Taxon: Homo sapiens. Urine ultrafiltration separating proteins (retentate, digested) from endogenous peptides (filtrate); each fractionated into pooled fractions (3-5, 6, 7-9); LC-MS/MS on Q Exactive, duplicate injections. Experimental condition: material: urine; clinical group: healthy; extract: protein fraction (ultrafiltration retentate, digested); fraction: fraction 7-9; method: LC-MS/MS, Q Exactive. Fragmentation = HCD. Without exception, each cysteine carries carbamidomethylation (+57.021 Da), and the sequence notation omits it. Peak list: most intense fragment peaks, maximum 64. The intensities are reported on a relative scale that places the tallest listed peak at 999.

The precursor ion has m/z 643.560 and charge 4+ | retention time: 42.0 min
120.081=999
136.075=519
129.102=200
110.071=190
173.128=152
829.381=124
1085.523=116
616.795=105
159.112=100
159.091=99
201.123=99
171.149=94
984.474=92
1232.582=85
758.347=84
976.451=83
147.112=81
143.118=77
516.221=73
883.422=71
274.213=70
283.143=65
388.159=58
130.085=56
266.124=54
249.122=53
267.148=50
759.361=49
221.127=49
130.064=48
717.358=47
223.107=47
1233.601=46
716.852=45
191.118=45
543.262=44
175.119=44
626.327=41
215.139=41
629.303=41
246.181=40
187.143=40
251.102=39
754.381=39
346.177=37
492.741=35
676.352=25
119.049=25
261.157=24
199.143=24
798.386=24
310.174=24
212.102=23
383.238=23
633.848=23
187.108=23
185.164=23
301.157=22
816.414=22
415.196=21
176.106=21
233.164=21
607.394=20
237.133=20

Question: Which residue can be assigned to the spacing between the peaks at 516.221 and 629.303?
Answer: Measured gap 113.082 versus residue mass 113.084: a match to leucine or isoleucine (L/I).

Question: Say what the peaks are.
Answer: [(147.112, "y1+"), (246.181, "y2+"), (383.238, "y3+"), (626.327, "y5+"), (754.381, "y6+"), (883.422, "y7+"), (984.474, "y8+"), (492.741, "y8++"), (1085.523, "y9+"), (543.262, "y9++"), (1232.582, "y10+"), (616.795, "y10++"), (716.852, "y12++"), (798.386, "y13++"), (251.102, "b2+"), (388.159, "b3+"), (516.221, "b4+"), (629.303, "b5+"), (758.347, "b6+"), (829.381, "b7+"), (415.196, "b7++"), (976.451, "b8+"), (129.102, "y1-H2O+"), (130.085, "y1-NH3+"), (1233.601, "y20-H2O++"), (223.107, "a2+"), (173.128, "internal-SI-CO"), (201.123, "internal-SI"), (221.127, "internal-FT-CO"), (233.164, "internal-IF-CO"), (237.133, "internal-HV"), (249.122, "internal-FT"), (261.157, "internal-IF"), (266.124, "internal-HQ"), (110.071, "immonium H"), (120.081, "immonium F"), (136.075, "immonium Y"), (717.358, "y12++ M+1")]

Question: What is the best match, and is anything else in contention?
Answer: SYHQLEAFYSIFTTEQQDHVK, 99%

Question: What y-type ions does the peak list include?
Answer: y1, y2, y3, y5, y6, y7, y8, y9, y10, y12 and y13.